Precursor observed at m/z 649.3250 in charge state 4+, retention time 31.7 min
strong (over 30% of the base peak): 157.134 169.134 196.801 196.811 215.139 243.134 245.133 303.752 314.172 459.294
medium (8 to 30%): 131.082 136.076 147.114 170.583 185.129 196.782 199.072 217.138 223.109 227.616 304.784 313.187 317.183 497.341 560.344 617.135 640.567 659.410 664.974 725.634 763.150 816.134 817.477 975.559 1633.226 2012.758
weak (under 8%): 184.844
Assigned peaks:
* 147.114 = y1
* 215.139 = a2
* 243.134 = b2
* 313.187 = internal PSK
* 314.172 = b3
* 459.294 = y4
* 560.344 = y5
* 659.410 = y6
* 817.477 = y8
* 975.559 = y10
Suggested sequence: LEAIEDDSVKETDSSSASAVTPSKK (prob. 90%)
Modified residues: none | Bonds covered: 8 of 24 | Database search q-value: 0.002 | Protein: Ubiquitin carboxyl-terminal hydrolase (USP14, A0A5F5PED6) | Taxon: Equus caballus | Stretches of unproven order: L1-E2, I4-S15, S16-A17, S18-A19, P22-K24

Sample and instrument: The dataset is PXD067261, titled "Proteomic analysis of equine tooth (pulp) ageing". This one is from Equus caballus. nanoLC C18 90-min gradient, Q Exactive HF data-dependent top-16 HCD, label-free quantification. The sample: material: dental pulp of cheek tooth; extract: guanidine hydrochloride extract. Peptides were generated by digestion with trypsin. The mass spectrometer used for acquisition was Q Exactive HF.